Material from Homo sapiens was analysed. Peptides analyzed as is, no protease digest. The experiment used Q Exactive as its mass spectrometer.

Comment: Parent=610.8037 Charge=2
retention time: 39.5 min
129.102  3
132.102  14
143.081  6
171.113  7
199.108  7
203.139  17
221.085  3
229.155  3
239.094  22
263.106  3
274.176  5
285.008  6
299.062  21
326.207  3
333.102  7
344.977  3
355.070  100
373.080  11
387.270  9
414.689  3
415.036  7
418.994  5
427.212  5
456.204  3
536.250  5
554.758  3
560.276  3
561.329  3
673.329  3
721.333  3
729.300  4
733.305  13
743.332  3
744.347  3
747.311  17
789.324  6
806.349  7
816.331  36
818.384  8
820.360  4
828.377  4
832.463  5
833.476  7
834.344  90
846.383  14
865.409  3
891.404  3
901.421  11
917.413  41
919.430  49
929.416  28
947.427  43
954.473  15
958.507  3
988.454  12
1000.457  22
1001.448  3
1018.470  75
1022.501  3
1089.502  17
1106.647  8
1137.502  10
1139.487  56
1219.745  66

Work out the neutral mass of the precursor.
Computed: 1219.593 Da. Method: (m/z − 1.00728) × 2.

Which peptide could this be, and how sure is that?
TPM[+15.9949]YTHSIAAL
Match confidence: 0.98

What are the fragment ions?
834.344 b7+, 1018.470 b9+, 919.430 a8+, 947.427 b8+, 816.331 b7-H2O+, 929.416 b8-H2O+, 1000.457 b9-H2O+, 1089.502 b10+, 747.311 b6+, 203.139 y2+, 954.473 b9-CH4SO+, 132.102 y1+, 806.349 a7+, 171.113 a2+, 199.108 b2+, 143.081 internal-AA, 274.176 y3+, 536.250 b10-H2O++, 729.300 b6-H2O+, 1022.501 y9+, 560.276 y10++

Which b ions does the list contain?
b2, b6, b7, b8, b9 and b10.

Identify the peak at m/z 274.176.
m/z 274.176 = y3+; the last 3 residues (AAL), charge 1+.

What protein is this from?
Probable E3 ubiquitin-protein ligase HECTD4 (HECTD4, Q9Y4D8), residues 3540 to 3550.